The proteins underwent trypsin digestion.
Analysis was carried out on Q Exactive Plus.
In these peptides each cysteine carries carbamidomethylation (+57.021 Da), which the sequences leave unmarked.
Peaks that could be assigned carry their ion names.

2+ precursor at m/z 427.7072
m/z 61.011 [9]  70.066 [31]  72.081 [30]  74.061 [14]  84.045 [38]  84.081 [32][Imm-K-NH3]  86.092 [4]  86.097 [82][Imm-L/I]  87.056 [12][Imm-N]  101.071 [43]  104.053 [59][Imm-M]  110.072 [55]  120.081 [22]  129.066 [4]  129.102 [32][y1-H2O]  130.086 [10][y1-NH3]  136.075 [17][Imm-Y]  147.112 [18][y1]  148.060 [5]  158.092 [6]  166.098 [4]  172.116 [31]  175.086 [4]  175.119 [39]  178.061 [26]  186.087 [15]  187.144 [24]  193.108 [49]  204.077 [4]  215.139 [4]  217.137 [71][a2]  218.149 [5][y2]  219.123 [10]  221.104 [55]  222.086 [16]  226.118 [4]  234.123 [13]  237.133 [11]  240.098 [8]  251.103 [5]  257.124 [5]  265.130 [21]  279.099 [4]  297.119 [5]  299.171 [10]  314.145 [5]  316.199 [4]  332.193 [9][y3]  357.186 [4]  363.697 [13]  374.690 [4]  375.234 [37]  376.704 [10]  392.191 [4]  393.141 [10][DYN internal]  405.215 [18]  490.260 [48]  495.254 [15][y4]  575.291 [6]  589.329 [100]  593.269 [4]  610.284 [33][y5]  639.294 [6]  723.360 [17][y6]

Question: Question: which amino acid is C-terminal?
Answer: Lysine, i.e. K.

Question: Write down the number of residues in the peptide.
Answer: 7 residues long.

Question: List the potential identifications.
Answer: MIDYNAK - 0.99

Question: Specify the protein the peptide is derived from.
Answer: Karyopherin beta, putative (PBANKA_1238800, A0A509ANR0), residues 265 to 271.

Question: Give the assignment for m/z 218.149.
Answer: That peak, m/z 218.149, is y2: the last 2 residues (AK), charge 1+.